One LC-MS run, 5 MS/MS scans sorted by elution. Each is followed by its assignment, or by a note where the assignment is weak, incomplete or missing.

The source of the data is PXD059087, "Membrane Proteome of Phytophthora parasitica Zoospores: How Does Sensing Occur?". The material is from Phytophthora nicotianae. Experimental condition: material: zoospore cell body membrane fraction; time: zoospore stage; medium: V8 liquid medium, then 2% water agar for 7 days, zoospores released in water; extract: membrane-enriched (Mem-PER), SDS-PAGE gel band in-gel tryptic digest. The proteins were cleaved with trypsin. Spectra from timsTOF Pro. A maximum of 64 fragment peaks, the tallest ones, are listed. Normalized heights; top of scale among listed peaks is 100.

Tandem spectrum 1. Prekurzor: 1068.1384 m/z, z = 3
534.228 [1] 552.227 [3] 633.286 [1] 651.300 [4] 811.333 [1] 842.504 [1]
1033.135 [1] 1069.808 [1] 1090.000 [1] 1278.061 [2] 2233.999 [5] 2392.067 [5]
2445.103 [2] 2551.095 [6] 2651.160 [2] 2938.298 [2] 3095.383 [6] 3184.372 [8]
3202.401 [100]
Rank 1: TYTDAVC(cam)GTGETPTTVTASQGTNH(ox)AC(cam)AADTK, 20%; or TYTDAVC(cam)GTGETP(ox)TTVTASQGTNHAC(cam)AADTK, 10%; or other, 70%
Fragment matches (best match): {"y22": 2234.00, "y24": 2392.07, "y26": 2651.16, "y29": 2938.30, "b5": 552.23, "b6": 651.30, "b7": 811.33, "b5-H2O": 534.23, "b6-H2O": 633.29, "precursor": 3202.40}

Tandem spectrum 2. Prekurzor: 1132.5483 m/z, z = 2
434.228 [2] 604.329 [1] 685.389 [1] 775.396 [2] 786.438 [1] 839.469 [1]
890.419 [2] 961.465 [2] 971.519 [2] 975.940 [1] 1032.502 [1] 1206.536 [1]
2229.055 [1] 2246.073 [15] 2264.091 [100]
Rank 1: LTVTAAQTANSC(pam)AADGNGIADTK, 40%; or other, 60%
Fragment matches: {"y4": 434.23, "y6": 604.33, "y8": 775.40, "y9": 890.42, "y10": 961.47, "y11": 1032.50, "y12": 1206.54, "y20++": 975.94, "b7": 685.39, "b8": 786.44, "b10": 971.52, "b9-H2O": 839.47, "precursor": 2264.09}

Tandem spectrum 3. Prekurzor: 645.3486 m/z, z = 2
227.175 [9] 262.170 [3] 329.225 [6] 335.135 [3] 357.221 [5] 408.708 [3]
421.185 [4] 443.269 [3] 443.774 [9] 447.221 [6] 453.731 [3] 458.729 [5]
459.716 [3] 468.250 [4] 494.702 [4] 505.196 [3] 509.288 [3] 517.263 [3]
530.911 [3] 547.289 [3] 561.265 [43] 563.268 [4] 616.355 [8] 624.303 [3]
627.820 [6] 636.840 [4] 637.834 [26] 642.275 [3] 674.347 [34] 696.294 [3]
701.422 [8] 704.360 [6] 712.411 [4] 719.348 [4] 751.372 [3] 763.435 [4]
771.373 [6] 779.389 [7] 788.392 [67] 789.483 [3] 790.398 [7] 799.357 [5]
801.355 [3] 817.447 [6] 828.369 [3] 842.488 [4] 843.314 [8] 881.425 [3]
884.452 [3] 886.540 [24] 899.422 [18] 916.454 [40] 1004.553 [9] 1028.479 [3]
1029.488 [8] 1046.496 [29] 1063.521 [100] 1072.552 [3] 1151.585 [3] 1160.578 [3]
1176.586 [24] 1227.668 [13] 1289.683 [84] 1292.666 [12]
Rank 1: LLFQNINNN(deam)AK, 50%; or LLFQNINN(deam)NAK, 45%
Fragment matches (best match): {"y4": 447.22, "y5": 561.27, "y6": 674.35, "y7": 788.39, "y8": 916.45, "y8++": 458.73, "y9": 1063.52, "y10": 1176.59, "b2": 227.18, "b5": 616.36, "b9": 1072.55, "y7-NH3": 771.37, "y8-NH3": 899.42, "y9-NH3": 1046.50, "b6-NH3": 712.41, "precursor-NH3++": 636.84, "precursor": 1289.68}

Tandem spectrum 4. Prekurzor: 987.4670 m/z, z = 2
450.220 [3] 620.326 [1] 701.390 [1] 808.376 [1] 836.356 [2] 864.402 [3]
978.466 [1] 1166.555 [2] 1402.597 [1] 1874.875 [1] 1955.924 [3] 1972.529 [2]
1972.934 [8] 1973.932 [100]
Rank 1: VFGAGATGM(ox)AW(diox)SAVAVSESK, 35%; or other, 65%
Fragment matches: {"y4": 450.22, "y6": 620.33, "y11": 1166.56, "y18++": 864.40, "y19": 1874.88, "b9": 808.38, "y7-H2O": 701.39, "precursor-H2O++": 978.47, "precursor": 1973.93}

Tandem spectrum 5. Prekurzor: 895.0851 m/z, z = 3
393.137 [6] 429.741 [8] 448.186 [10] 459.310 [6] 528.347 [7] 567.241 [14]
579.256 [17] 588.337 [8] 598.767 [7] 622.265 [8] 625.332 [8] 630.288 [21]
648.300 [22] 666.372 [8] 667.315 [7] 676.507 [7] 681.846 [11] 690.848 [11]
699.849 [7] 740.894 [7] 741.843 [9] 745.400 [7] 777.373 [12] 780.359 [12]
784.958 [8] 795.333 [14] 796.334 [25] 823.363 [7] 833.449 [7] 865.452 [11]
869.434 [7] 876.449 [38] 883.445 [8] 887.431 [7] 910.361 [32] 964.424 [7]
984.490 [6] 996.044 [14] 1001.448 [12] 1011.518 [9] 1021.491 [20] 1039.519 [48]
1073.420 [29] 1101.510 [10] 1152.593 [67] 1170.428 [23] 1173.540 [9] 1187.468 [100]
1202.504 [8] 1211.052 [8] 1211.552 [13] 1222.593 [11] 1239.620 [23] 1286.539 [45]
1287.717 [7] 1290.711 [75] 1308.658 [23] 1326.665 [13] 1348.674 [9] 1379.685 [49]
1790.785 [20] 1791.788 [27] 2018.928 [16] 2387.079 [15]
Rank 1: VYGSGTTPLYLSSAVNYDTN(deam)ANSC(cam)K, 95%
Modifications: deamidation on N20 and carbamidomethylation on C24; Precursor error: +8.0 ppm; Intensity explained: 55%; Bonds covered: 12 of 24
Fragment matches: {"y5": 579.26, "y7": 795.33, "y8": 910.36, "y9": 1073.42, "y10": 1187.47, "y11": 1286.54, "y23++": 1211.05, "b9": 876.45, "b10": 1039.52, "b11": 1152.59, "b12": 1239.62, "b13": 1326.67, "y10-NH3": 1170.43, "y20-H2O++": 1101.51, "y22-H2O++": 1173.54, "b7-H2O": 648.30, "b10-H2O": 1021.49, "b13-H2O": 1308.66, "b14-H2O": 1379.69, "a10": 1011.52, "y23++ isotope": 1211.55}